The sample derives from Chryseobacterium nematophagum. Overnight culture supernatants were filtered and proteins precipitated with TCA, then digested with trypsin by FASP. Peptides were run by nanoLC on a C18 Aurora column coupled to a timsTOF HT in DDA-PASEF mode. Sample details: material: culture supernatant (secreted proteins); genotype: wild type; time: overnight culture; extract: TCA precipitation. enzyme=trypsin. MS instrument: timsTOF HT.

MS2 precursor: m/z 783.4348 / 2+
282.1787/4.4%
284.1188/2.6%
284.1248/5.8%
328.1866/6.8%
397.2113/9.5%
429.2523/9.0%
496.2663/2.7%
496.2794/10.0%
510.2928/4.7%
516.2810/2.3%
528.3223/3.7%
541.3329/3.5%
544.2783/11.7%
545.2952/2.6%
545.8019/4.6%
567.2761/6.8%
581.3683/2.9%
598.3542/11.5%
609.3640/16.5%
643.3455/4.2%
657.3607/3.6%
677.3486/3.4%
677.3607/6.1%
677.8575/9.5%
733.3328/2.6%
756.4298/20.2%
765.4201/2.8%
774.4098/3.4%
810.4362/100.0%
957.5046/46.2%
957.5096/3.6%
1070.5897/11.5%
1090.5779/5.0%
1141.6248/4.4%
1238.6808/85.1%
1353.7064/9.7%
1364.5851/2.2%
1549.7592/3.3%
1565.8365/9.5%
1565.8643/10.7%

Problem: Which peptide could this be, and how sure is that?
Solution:
- VIDPALFPDGPVTPK (confidence 0.99)

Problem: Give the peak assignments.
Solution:
284.1248	internal-DPA
328.1866	b3
397.2113	y8-NH3^2+
429.2523	internal-PALF
496.2794	b5
541.3329	y5
567.2761	internal-PDGPVT
581.3683	a6
598.3542	y6
609.3640	b6
677.3607	y13^2+
677.8575	y13^2+ M+1
756.4298	b7
810.4362	y8
957.5046	y9
1070.5897	y10
1141.6248	y11
1238.6808	y12
1353.7064	y13
1565.8643	precursor

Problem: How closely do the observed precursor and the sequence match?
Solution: Calc. m/z 783.4323, error +3.2 ppm.

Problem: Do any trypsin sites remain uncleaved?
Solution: No.

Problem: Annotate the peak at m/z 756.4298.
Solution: The ion b7 accounts for m/z 756.4298: the first 7 residues (VIDPALF), charge 1+.

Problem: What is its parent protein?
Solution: Protein glutaminase domain-containing protein (D1632_06030, A0A3M7LAZ4), residues 132 to 146.